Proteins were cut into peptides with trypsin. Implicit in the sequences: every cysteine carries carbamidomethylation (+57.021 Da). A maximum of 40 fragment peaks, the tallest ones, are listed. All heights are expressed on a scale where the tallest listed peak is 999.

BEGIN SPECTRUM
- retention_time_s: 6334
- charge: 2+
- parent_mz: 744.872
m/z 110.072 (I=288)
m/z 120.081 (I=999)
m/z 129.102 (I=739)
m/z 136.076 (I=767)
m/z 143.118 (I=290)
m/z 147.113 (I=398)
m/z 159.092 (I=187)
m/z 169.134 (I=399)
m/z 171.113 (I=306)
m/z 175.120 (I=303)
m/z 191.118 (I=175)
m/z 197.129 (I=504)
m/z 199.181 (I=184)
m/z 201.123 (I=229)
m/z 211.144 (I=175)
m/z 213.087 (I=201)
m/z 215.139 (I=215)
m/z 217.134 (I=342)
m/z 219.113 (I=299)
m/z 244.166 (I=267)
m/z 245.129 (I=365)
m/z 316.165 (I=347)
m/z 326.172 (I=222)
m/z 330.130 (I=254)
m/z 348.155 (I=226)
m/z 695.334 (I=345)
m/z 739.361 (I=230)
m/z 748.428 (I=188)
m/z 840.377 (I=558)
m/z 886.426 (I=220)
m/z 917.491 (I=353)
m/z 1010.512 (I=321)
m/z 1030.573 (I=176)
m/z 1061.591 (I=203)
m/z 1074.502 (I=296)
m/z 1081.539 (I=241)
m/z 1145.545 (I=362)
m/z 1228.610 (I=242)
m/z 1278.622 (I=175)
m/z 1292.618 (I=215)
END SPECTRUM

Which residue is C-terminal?
The residue is arginine (R).

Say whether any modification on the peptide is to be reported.
Yes. Reportable: oxidation on M9.

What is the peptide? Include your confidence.
VPFASTFAM[+15.9949]FAAGR
Match confidence: confident, 99%

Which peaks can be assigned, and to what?
- imm(F), 120.081
- a2, 169.134
- y1, 175.120
- b2, 197.129
- PFA internal, 316.165
- y13 2+, 695.334
- y7, 739.361
- y8, 886.426
- y10-CH4SO, 1010.512
- y10, 1074.502
- y11-CH4SO, 1081.539
- y11, 1145.545
- y12-CH4SO, 1228.610
- y12, 1292.618

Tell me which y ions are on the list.
y1, y7, y8, y10, y11, y12 and y13.